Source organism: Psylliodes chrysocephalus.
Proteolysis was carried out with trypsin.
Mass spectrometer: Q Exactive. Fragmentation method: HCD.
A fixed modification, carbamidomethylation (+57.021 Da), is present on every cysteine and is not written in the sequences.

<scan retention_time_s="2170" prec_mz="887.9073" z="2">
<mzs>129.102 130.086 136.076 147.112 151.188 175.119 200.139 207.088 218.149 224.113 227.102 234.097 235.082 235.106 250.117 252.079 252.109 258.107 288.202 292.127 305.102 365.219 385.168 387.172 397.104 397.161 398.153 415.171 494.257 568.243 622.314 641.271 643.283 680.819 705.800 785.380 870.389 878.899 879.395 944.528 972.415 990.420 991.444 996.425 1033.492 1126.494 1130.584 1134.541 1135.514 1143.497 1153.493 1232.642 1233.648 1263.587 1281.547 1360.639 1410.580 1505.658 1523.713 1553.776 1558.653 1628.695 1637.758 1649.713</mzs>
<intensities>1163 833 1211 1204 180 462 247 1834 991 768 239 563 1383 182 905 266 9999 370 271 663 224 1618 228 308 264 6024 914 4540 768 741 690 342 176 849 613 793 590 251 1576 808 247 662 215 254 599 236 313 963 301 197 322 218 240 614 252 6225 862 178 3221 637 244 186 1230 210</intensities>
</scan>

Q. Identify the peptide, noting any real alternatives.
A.
1) HNYPETFTYQEFAK | 99%

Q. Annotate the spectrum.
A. 129.10 -> y1-H2O | 130.09 -> y1-NH3 | 136.08 -> immonium Y | 147.11 -> y1 | 200.14 -> y2-H2O | 218.15 -> y2 | 224.11 -> a2 | 227.10 -> internal-PE | 234.10 -> b2-H2O | 235.08 -> b2-NH3 | 252.11 -> b2 | 258.11 -> internal-QE | 292.13 -> internal-YQ | 365.22 -> y3 | 387.17 -> a3 | 397.16 -> b3-H2O | 415.17 -> b3 | 494.26 -> y4 | 568.24 -> b9-H2O(2+) | 622.31 -> y5 | 641.27 -> b5 | 680.82 -> y11(2+) | 705.80 -> b11(2+) | 785.38 -> y6 | 878.90 -> prec-H2O(2+) | 879.40 -> prec-NH3(2+) | 972.42 -> b8-H2O | 990.42 -> b8 | 1033.49 -> y8 | 1134.54 -> y9 | 1153.49 -> b9 | 1263.59 -> y10 | 1281.55 -> b10 | 1360.64 -> y11 | 1410.58 -> b11 | 1523.71 -> y12 | 1628.70 -> b13 | 1637.76 -> y13

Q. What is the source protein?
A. Putative alpha-L-fucosidase (PSYICH_LOCUS1157, A0A9P0CKU7), residues 78 to 91.

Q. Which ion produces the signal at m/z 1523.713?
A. That's y12 at m/z 1523.713, in other words the last 12 residues (YPETFTYQEFAK), charge 1+.

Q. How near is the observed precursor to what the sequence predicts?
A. The m/z calculates to 887.9072, so the error is +0.1 ppm.